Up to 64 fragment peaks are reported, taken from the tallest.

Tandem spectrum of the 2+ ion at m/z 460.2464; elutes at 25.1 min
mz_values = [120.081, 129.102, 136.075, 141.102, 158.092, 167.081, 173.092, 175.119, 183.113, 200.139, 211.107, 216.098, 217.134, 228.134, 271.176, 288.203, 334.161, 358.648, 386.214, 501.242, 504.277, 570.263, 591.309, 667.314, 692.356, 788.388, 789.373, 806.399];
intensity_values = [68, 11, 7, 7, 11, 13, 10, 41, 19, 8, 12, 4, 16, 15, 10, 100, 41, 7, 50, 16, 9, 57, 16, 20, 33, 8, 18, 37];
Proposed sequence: INTSTDLR
Conf.: very strong
PTMs: none; Elemental formula: C37H66N12O15; Monoisotopic mass: 918.4771 Da; Intensity explained: 49%; Backbone bonds with an ion: 6 of 7; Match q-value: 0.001; Organism: Synechococcus elongatus; Precursor neutral mass: 918.478 Da; Termini: one end was not made by the enzyme; Residues the ladder does not order: T5-D6
Labelled peaks: 158.092 y1-NH3; 175.119 y1; 200.139 a2; 211.107 b2-NH3; 216.098 NT internal; 228.134 b2; 271.176 y2-NH3; 288.203 y2; 504.277 y4; 591.309 y5; 692.356 y6; 788.388 y7-H2O; 789.373 y7-NH3; 806.399 y7

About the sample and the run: Sample from Synechococcus elongatus PCC 7942 = FACHB-805. The sample: strain: PCC 7942; material: isolated thylakoid membranes; genotype: wild type; medium: BG11; treatment: growth light (40 µmol photons m-2 s-1); time: 14 days. Protein cleavage by trypsin. Data were collected on Q Exactive.